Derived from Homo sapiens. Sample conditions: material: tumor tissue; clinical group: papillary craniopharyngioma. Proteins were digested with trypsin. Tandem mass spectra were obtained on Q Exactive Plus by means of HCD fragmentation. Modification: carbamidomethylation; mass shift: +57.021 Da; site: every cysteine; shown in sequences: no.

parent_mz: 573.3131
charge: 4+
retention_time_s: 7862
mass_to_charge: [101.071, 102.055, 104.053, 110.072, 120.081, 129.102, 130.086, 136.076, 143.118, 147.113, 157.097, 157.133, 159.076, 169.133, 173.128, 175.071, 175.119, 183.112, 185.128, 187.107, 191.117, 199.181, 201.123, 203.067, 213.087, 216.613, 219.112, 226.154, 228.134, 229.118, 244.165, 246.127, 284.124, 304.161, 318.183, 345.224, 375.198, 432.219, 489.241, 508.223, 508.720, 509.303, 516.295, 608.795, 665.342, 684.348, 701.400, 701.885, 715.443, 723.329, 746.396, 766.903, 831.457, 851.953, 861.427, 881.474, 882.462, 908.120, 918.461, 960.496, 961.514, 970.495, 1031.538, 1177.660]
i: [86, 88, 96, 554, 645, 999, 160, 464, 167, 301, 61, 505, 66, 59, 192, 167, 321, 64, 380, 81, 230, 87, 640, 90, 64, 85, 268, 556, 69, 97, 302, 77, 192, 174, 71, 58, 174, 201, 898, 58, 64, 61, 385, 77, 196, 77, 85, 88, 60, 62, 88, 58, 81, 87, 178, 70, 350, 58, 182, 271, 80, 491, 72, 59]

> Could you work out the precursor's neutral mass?
Take the m/z, subtract 1.00728, multiply what remains by 4, and you get 2289.223 Da.

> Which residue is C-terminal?
Arginine, written R.

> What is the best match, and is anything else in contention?
* DSVPKPSVLFLHPDLGVGGAER (99%)

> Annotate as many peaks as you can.
mz,ion
489.24,y5
120.08,imm. F
110.07,imm. H
970.50,y10
882.46,y17^2
175.12,y1
432.22,y4
284.12,b3-H2O
375.20,y3
304.16,y2
175.07,a2
203.07,b2
102.06,imm. E
851.95,b16^2
216.61,y4^2
684.35,y13^2
509.30,internal PKPSV
766.90,b14^2

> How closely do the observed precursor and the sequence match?
Taking 573.3102 as the calculated m/z, the error equals +5.0 ppm.